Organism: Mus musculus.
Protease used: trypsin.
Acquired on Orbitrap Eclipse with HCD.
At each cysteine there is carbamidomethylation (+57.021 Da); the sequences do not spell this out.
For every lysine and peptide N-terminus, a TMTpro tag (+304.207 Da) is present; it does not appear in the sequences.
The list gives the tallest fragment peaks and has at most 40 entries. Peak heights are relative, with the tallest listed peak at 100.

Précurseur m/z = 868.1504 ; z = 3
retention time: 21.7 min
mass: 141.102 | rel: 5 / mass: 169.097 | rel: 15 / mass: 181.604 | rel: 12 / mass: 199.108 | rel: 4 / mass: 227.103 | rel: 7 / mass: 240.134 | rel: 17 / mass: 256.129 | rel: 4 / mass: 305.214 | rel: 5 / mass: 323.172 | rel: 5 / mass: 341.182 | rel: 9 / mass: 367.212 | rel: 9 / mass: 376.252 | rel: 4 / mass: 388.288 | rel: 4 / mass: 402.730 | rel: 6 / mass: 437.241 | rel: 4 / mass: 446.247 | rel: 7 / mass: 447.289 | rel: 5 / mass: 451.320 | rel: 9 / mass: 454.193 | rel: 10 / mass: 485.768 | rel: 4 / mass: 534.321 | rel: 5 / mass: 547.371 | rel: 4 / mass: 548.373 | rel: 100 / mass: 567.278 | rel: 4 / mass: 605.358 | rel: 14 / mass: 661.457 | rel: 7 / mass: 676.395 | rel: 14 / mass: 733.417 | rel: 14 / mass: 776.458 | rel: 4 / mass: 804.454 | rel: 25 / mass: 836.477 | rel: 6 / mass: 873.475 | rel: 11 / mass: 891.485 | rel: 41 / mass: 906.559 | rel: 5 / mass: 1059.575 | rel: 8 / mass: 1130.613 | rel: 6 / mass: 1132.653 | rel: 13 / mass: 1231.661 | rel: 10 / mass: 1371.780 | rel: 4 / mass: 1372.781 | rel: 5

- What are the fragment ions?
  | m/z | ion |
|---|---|
| 451.320 | y_1 |
| 548.373 | y_2 |
| 661.457 | y_3 |
| 906.559 | y_6 |
| 1132.653 | y_8 |
| 1371.780 | y_11 |
| 376.252 | b_1 |
| 447.289 | b_2 |
| 534.321 | b_3 |
| 605.358 | b_4 |
| 676.395 | b_5 |
| 733.417 | b_6 |
| 804.454 | b_7 |
| 891.485 | b_8 |
| 1059.575 | b_10 |
| 1130.613 | b_11 |
| 1231.661 | b_12 |
| 873.475 | b_8-H2O |
| 776.458 | a_7 |
| 141.102 | int(PA-CO) |
| 169.097 | int(PA) |
| 199.108 | int(TP) |
| 227.103 | int(PE) |
| 240.134 | int(PAA) |
| 256.129 | int(ASP) |
| 341.182 | int(PAAT) |
| 305.214 | tag ion |
| 1372.781 | y_11 iso1 |

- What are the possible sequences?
  AASAAGASPAATPAAPESGTIPK [confident, 99%]

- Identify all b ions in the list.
  b1, b2, b3, b4, b5, b6, b7, b8, b10, b11 and b12.

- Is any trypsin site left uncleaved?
  There are none.

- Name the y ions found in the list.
  y1, y2, y3, y6, y8 and y11.

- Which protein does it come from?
  Alkyldihydroxyacetonephosphate synthase, peroxisomal (Agps, Q8C0I1), residues 50 to 72.